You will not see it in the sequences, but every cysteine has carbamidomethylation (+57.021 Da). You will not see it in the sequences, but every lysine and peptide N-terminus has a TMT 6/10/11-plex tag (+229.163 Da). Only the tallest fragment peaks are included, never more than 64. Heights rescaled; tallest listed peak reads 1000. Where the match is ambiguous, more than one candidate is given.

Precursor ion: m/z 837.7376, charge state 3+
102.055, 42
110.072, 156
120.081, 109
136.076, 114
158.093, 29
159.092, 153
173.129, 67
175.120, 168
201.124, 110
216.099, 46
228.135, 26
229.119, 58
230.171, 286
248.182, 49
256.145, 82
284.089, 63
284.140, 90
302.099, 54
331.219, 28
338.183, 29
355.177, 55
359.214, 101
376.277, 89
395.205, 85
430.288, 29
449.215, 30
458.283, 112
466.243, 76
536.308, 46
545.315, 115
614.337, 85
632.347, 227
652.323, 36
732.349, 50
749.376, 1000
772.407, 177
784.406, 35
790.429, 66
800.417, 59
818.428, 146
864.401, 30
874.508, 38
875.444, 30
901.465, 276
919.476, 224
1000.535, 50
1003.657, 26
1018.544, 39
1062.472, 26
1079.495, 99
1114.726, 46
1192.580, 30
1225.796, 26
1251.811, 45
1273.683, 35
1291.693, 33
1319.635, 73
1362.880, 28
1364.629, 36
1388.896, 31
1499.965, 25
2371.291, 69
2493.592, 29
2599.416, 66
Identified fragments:
175.12 y1 +R
338.18 y2 +Y
395.21 y3 +G
466.24 y4 +A
652.32 y5 +W
749.38 y6 +P
864.40 y7 +D
1079.50 y9 +NT
1192.58 y10 +I
1364.63 y12 +GD
359.21 b1 +E
458.28 b2 +V
545.32 b3 +S
632.35 b4 +S
818.43 b5 +W
919.48 b6 +T
1018.54 b7 +V
1319.64 b10 +EGD
158.09 y1-NH3
449.22 y4-NH3
732.35 y6-NH3
1062.47 y9-NH3
614.34 b4-H2O
800.42 b5-H2O
901.47 b6-H2O
1000.54 b7-H2O
331.22 a1
430.29 a2
790.43 a5
173.13 internal-TV-CO
201.12 internal-TV
216.10 internal-NT
228.14 internal-IN
229.12 internal-VE
256.15 internal-PW-CO
284.09 internal-EGD-H2O
284.14 internal-PW
302.10 internal-EGD
355.18 internal-PWA
102.06 imm(E)
136.08 imm(Y)
159.09 imm(W)
230.17 intact tag
Peptide: EVSSWTVEGDINTDPWAGYR - confident
Molecular formula: C109[13C]4H164N27[15N]O37 | Error: -0.3 ppm | Backbone bonds with an ion: 17 of 19 | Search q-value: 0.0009 | Species: Homo sapiens

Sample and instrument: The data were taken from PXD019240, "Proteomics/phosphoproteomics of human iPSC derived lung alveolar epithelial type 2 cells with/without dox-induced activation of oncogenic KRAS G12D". The sample was sourced from Homo sapiens. Sample conditions: strain: iPSC line with NKX2-1 GFP and SFTPC tdTomato reporters; material: iPSC-derived alveolar epithelial type 2 cells; genotype: doxycycline-inducible KRAS G12D in AAVS1; extract: whole proteome; tmt mix: doxycycline vs vehicle. Digestion enzyme: trypsin. MS/MS acquired on Q Exactive HF-X. Fragment peaks have been charge-reduced to 1+ wherever their charge could be determined.